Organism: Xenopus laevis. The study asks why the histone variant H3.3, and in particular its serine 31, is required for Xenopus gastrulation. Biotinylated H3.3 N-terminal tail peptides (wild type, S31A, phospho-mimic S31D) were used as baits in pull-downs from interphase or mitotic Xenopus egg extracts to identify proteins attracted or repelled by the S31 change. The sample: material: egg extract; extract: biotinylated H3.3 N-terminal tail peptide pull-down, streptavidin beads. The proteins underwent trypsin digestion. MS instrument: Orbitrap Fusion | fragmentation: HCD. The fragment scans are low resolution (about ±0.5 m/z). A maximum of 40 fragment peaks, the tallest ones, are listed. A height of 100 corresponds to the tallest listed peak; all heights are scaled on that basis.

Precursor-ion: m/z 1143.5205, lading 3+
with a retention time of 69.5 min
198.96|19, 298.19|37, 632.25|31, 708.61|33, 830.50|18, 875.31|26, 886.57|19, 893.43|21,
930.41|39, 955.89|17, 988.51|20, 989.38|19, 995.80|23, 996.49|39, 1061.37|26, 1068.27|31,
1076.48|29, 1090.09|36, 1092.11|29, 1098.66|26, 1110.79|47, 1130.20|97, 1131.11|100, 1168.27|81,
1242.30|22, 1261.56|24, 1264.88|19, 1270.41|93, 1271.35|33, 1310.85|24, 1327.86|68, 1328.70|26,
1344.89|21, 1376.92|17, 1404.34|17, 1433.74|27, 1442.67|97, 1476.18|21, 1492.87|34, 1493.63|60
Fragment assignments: 632.25: y5; 875.31: y7; 988.51: y8; 708.61: y11^2; 830.50: y13^2; 930.41: y15^2; 996.49: y16^2; 1168.27: y19^2; 1270.41: y21^2; 1327.86: y22^2; 1492.87: y25^2; 1110.79: y28^3; 955.89: y24-H2O^3; 298.19: b3-H2O; 1076.48: b10-H2O; 1261.56: y21-NH3^2 or y21-H2O^2
First choice: VSEETNDDGFSQEMSLDEWKLLQDQNRSK (fairly confident)
Monoisotopic mass: 3427.5474 Da
Precursor error: -2.3 ppm
Explained intensity: 43%
Backbone bonds with an ion: 12 of 28
Residues whose order the peaks leave open: S2-E4, T5-D7, G9-F10, S11-E13, S15-L16, D17-E18, W19-L21, Q23-D24, Q25-K29